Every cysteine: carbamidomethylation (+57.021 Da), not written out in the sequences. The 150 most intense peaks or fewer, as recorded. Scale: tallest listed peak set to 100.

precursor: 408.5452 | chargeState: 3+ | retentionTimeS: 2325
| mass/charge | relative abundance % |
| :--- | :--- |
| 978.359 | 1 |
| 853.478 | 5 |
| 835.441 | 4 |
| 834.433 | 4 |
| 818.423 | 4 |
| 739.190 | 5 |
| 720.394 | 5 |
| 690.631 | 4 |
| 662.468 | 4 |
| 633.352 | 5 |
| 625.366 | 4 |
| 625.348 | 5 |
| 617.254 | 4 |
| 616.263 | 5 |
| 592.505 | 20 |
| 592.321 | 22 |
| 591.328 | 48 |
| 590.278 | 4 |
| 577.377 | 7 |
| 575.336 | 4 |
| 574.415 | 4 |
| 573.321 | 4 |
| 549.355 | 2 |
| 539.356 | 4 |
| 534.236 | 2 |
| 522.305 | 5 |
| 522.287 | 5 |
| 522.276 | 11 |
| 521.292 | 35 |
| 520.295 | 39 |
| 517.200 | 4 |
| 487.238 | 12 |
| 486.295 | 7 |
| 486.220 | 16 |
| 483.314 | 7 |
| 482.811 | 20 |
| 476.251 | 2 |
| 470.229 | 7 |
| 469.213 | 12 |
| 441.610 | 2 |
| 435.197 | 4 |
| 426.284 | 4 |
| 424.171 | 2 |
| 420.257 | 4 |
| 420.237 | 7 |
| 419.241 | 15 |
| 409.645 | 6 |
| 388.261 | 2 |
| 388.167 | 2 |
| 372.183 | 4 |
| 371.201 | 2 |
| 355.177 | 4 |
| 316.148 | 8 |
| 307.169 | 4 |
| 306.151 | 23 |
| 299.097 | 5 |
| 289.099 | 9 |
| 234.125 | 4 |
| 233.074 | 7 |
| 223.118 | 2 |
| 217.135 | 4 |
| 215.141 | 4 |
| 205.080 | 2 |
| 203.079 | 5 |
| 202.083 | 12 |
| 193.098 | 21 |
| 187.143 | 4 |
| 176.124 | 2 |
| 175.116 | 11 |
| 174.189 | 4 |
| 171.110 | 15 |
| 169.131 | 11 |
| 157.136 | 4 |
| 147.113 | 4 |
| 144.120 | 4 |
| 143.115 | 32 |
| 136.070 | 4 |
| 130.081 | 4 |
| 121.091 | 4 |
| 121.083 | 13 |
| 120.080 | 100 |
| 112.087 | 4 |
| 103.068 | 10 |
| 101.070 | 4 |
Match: AVSNNFATLMR
Reliability: 0.99
Formula: C52H86N16O16S
Calculated monoisotopic mass: 1222.6128 Da
Mass error: +0.8 ppm
Explained intensity: 53%
Bond coverage: 8 of 10
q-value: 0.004
Order not fixed by the main ion series: A1-V2, S3-N4
Fragment annotation: 112.087 immonium R-NH3, 120.080 immonium F, 121.083 immonium F 13C, 143.115 a2, 144.120 a2 13C, 171.110 b2, 175.116 y1, 202.083 internal SN, 306.151 y2, 372.183 b4, 419.241 y3, 420.237 y3 13C, 469.213 b5-NH3, 486.220 b5, 520.295 y4, 573.321 y5-H2O, 591.328 y5, 592.321 y5 13C, 616.263 b6-NH3, 720.394 y6-H2O, 834.433 y7-H2O, 835.441 y7-NH3

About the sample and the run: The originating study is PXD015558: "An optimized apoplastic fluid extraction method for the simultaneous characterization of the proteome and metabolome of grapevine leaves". Organism: Vitis vinifera. Sample conditions: material: leaf apoplastic fluid; extract: apoplastic proteins, methanol/ammonium acetate precipitated, in-gel trypsin digest. Cleaved with trypsin. Which instrument? TripleTOF 6600.